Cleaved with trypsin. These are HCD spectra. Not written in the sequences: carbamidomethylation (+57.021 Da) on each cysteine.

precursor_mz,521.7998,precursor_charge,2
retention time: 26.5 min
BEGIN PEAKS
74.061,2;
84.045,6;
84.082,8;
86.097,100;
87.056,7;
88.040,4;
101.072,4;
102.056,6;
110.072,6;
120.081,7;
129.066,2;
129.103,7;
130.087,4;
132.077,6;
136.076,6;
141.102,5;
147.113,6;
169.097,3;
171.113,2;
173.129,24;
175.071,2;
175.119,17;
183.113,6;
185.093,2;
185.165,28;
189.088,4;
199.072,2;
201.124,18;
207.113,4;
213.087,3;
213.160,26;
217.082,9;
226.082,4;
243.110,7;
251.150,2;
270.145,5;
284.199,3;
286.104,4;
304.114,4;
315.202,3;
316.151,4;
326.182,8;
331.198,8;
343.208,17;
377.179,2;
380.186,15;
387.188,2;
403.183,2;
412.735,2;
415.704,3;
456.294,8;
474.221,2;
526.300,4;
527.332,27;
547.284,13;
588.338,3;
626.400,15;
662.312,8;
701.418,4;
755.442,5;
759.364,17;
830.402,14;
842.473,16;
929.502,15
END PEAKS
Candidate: ISSEVAIPAR, probability 99%
Theoretical neutral mass: 1041.5819 Da
Precursor mass error: +3.1 ppm
Explained intensity: 58%
Bonds covered: 8 of 9
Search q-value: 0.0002
Fragment annotation: 86.097 [immonium L/I]; 527.332 [y5+]; 173.129 [a2+]; 201.124 [b2+]; 343.208 [y3+]; 175.119 [y1+]; 842.473 [y8+]; 626.400 [y6+]; 929.502 [y9+]; 217.082 [int. SE]; 326.182 [y3-NH3+]; 456.294 [y4+]; 84.045 [immonium E-H2O]; 102.056 [immonium E]; 183.113 [b2-H2O+]; 755.442 [y7+]; 270.145 [b3-H2O+]; 141.102 [int. PA-CO]; 286.104 [int. SSE-H2O]; 189.088 [int. SE-CO]; 304.114 [int. SSE]; 316.151 [int. SEV]; 169.097 [int. PA]; 175.071 [int. SS]; 387.188 [int. SEVA]; 403.183 [int. SSEV]; 412.735 [y8-H2O++]; 171.113 [int. VA]; 199.072 [int. SE-H2O]
Probable co-eluting peptide: IVAPDGLSDR (2+, m/z 521.78): 213.160 [b2+]; 284.199 [b3+]; 377.179 [y3+]; 547.284 [y5+]; 662.312 [y6+]; 759.364 [y7+]; 830.402 [y8+]